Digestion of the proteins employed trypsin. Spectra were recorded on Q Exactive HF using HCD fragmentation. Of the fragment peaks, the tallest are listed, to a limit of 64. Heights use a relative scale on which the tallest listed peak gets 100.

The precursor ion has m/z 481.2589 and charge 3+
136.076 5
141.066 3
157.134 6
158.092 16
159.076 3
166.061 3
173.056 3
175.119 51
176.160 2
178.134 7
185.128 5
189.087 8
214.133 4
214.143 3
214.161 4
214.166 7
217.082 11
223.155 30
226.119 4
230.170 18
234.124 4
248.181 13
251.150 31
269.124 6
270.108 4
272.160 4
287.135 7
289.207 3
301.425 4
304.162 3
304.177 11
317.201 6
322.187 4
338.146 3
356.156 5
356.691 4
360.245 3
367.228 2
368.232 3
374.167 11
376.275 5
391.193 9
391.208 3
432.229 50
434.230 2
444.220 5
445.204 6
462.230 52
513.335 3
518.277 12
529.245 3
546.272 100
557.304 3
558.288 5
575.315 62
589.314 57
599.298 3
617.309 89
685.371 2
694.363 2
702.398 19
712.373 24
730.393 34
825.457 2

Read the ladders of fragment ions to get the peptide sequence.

Precursor at m/z 481.2589 and 3+, hence neutral mass 1440.755 Da.

y series, C-terminal end first, starting from the mass of water plus a proton (19.018):
y1 175.119: +156.101 = R
y2 304.162: +129.043 = E
y3 391.193: +87.031 = S
y4 462.230: +71.037 = A
y5 575.315: +113.085 = L/I
y6 712.373: +137.058 = H
y7 825.457: +113.084 = L/I
What remains between the final y ion and the whole peptide (MH+)? 616.31 = a stretch of undetermined residues

The b-ion series, read from the N-terminus, with a start of 1.007 (one proton):
b1 317.201: +316.194 = S with the terminal +229.16
b2 432.229: +115.028 = D
b3 546.272: +114.043 = N
b4 617.309: +71.037 = A
b5 730.393: +113.084 = L/I

Record: peptide [TMT6plex]-SDNALHLASER, matched; mass 1440.752 Da, calculated. The masses do not tell L from I, so that choice is not read from the ladders.

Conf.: high
Fragment ions: 141.066 internal-AS-H2O | 157.134 internal-AL-CO | 158.092 y1-NH3 | 159.076 internal-AS | 175.119 y1 | 185.128 internal-AL | 189.087 internal-SE-CO | 217.082 internal-SE | 223.155 internal-LH-CO | 230.170 intact tag | 251.150 internal-LH | 272.160 internal-LAS | 287.135 y2-NH3 | 289.207 a1 | 304.162 y2 | 317.201 b1 | 322.187 internal-ALH | 356.691 y6++ | 374.167 y3-NH3 | 391.193 y3 | 432.229 b2 | 434.230 b6++ | 444.220 y4-H2O | 445.204 y4-NH3 | 462.230 y4 | 518.277 a3 | 529.245 b3-NH3 | 546.272 b3 | 557.304 y5-H2O | 558.288 y5-NH3 | 575.315 y5 | 589.314 a4 | 599.298 b4-H2O | 617.309 b4 | 694.363 y6-H2O | 702.398 a5 | 712.373 y6 | 730.393 b5 | 825.457 y7